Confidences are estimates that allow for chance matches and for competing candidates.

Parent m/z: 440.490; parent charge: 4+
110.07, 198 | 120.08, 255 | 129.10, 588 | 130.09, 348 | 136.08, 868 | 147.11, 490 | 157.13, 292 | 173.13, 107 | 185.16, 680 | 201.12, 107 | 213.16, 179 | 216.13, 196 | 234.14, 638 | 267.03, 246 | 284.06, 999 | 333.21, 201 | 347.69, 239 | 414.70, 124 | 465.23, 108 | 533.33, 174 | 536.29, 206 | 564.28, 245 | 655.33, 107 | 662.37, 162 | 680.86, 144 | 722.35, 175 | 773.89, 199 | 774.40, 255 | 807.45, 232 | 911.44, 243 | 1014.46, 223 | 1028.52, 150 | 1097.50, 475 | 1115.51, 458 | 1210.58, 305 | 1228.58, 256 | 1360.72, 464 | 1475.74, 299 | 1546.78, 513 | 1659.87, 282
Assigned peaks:
ion	m/z
H immonium	110.07
y1-H2O	129.10
y1-NH3	130.09
Y immonium	136.08
y1	147.11
int. TV-CO	173.13
a2	185.16
int. TV	201.12
b2	213.16
y2-H2O	216.13
y2	234.14
y3	333.21
y5	533.33
int. IREH	536.29
b11-H2O++	655.33
y6	662.37
y11++	680.86
y13++	773.89
y11	1360.72
y12	1475.74
y13	1546.78
y14	1659.87
Peptide matches:
#1 VLADIREHYETVVSK, probability 99%
Molecular formula: C78H127N21O25
Matched intensity: 58%
Bonds covered: 9 of 14
Species: Danio rerio

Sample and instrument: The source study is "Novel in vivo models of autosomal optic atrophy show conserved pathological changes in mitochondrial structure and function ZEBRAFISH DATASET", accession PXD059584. Source species: Danio rerio. The sample: material: larval heads. Protein cleavage by trypsin. Instrument | Q Exactive. Peaks come from MaxQuant's processed lists, in which most multiply charged fragments are given as 1+.